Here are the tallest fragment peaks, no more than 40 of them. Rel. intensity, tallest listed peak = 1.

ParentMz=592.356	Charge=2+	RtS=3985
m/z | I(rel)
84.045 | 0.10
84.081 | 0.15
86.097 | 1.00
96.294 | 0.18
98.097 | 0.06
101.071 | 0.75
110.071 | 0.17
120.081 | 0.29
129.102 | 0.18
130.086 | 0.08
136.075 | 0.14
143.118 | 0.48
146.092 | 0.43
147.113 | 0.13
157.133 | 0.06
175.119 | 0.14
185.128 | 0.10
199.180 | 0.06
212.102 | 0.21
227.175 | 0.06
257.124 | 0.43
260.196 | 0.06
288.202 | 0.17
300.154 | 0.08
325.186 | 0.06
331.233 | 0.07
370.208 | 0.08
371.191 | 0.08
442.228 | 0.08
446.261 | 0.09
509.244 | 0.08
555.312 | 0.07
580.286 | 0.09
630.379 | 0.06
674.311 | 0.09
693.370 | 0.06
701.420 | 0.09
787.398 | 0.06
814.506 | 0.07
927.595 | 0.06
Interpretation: (+57.02)-AQLLAAIDALK
Reliability: likely
Other contenders: none in contention
Fragment annotation: 86.097 -> immonium L/I, 101.071 -> a1+, 257.124 -> b2+, 129.102 -> y1-H2O+, 84.081 -> immonium K-NH3, 147.113 -> y1+, 84.045 -> immonium Q-NH3, 185.128 -> int LA, 701.420 -> y7+, 446.261 -> y4+, 371.191 -> int AAID, 130.086 -> y1-NH3+, 300.154 -> int AID, 370.208 -> b3+, 331.233 -> y3+, 814.506 -> y8+, 227.175 -> int LL, 927.595 -> y9+, 630.379 -> y6+, 199.180 -> int LL-CO, 260.196 -> y2+, 157.133 -> int LA-CO

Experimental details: The material is from Escherichia coli. Protease for the digest: trypsin. The mass spectrometer used was Q Exactive, with HCD as the fragmentation method.